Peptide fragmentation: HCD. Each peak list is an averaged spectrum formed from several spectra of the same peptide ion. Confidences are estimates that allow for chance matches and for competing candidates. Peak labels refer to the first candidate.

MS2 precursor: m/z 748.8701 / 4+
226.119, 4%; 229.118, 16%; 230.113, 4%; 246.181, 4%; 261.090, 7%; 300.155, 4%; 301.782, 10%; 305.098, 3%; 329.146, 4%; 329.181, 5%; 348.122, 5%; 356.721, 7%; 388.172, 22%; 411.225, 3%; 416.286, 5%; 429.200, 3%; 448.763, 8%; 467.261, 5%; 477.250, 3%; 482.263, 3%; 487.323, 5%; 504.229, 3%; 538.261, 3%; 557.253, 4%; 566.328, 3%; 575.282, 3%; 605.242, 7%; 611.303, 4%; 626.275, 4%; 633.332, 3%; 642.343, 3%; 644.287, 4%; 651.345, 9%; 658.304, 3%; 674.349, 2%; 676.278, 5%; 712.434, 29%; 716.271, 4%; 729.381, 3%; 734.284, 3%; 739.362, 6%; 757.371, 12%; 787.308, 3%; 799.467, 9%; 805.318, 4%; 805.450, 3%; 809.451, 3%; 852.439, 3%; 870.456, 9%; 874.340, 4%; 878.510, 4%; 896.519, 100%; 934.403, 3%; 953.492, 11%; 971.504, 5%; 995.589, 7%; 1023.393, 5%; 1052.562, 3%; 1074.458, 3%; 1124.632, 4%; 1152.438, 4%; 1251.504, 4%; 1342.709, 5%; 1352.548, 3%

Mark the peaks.
246.181 = y2, 416.286 = y4, 487.323 = y5, 712.434 = y7, 356.721 = y7^2, 799.467 = y8, 896.519 = y9, 448.763 = y9^2, 995.589 = y10, 1124.632 = y11, 1342.709 = y13, 971.504 = y19^2, 229.118 = b2, 300.155 = b3, 429.200 = b4, 557.253 = b5, 644.287 = b6, 757.371 = b7, 870.456 = b8, 878.510 = y9-H2O, 626.275 = b6-H2O, 739.362 = b7-H2O, 852.439 = b8-H2O, 953.492 = b9-H3PO4, 1052.562 = b10-H3PO4, 729.381 = a7, 226.119 = int PQ, 261.090 = int ME, 329.146 = int AEQ, 329.181 = int QSL, 348.122 = int SME, 467.261 = int PQAGI, 538.261 = int PSPQAG, 566.328 = int PQAGIV

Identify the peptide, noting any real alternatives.
VEAEQSLIT(ph)VEGDKASMEVPSPQAGIVK, probability 85% or VEAEQSLITVEGDKAS(ph)MEVPSPQAGIVK, probability 15%

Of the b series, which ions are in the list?
b2, b3, b4, b5, b6, b7 and b8.

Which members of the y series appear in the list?
y2, y4, y5, y7, y8, y9, y10, y11, y13 and y19.